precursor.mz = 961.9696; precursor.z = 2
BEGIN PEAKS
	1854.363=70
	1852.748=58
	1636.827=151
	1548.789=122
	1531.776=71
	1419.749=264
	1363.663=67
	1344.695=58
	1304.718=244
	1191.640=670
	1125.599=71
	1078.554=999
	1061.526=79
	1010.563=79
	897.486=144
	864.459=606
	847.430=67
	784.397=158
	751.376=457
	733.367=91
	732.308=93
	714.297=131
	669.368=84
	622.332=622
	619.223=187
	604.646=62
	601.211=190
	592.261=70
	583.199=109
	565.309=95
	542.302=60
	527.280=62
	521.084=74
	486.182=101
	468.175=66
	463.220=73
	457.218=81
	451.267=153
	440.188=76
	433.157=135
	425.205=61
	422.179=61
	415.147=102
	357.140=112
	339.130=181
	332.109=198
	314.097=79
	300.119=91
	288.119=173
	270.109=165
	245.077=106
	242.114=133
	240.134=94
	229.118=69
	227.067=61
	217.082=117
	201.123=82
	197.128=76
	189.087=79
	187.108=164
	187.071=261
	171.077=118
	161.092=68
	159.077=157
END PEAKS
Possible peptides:
* DATSEDLIDVIEGNRIY	99%
Elemental formula: C82H131N21O32
Calculated mass: 1921.9269 Da
Precursor error: -1.2 ppm
Share of listed intensity explained: 74%
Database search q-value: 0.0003
From protein: Developmentally-regulated GTP-binding protein 1 (CELE_T28D6.6, G5EGL2)
Protein's organism: Caenorhabditis elegans
Order not shown by the fragments: D1-A2, D9-V10, R15-Y17
Labelled peaks:
BEGIN PEAKS
	1854.363=70 = n/a
	1852.748=58 = n/a
	1636.827=151 = n/a
	1548.789=122 = y13
	1531.776=71 = y13-NH3
	1419.749=264 = y12
	1363.663=67 = n/a
	1344.695=58 = n/a
	1304.718=244 = y11
	1191.640=670 = y10
	1125.599=71 = n/a
	1078.554=999 = y9
	1061.526=79 = y9-NH3
	1010.563=79 = n/a
	897.486=144 = n/a
	864.459=606 = y7
	847.430=67 = y7-NH3
	784.397=158 = n/a
	751.376=457 = y6
	733.367=91 = y6-H2O
	732.308=93 = b7
	714.297=131 = b7-H2O
	669.368=84 = n/a
	622.332=622 = y5
	619.223=187 = b6
	604.646=62 = n/a
	601.211=190 = b6-H2O
	592.261=70 = n/a
	583.199=109 = n/a
	565.309=95 = y4
	542.302=60 = n/a
	527.280=62 = n/a
	521.084=74 = n/a
	486.182=101 = b5-H2O
	468.175=66 = n/a
	463.220=73 = n/a
	457.218=81 = int(EGNR)
	451.267=153 = y3
	440.188=76 = n/a
	433.157=135 = int(TSED)
	425.205=61 = n/a
	422.179=61 = n/a
	415.147=102 = n/a
	357.140=112 = b4-H2O
	339.130=181 = n/a
	332.109=198 = int(SED)
	314.097=79 = int(SED-H2O)
	300.119=91 = n/a
	288.119=173 = b3
	270.109=165 = b3-H2O
	245.077=106 = int(ED)
	242.114=133 = n/a
	240.134=94 = n/a
	229.118=69 = int(DL)
	227.067=61 = int(ED-H2O)
	217.082=117 = int(SE)
	201.123=82 = int(DL-CO)
	197.128=76 = n/a
	189.087=79 = int(TS)
	187.108=164 = n/a
	187.071=261 = b2
	171.077=118 = int(TS-H2O)
	161.092=68 = int(TS-CO)
	159.077=157 = a2
END PEAKS

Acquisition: organism=Caenorhabditis elegans. The sample: strain: syp-4::ha(ie29); gfp::cosa-1(meIs8); genotype: HA-tagged SYP-4, GFP-tagged COSA-1; material: meiotic nuclei from germline; time: young adult (48 hours after L1); medium: peptone-enriched nematode growth medium with E. coli OP50; treatment: bait: anti-HA antibody (SYP-4::HA); extract: anti-HA immunoprecipitation, in-gel digestion. The protease here was chymotrypsin.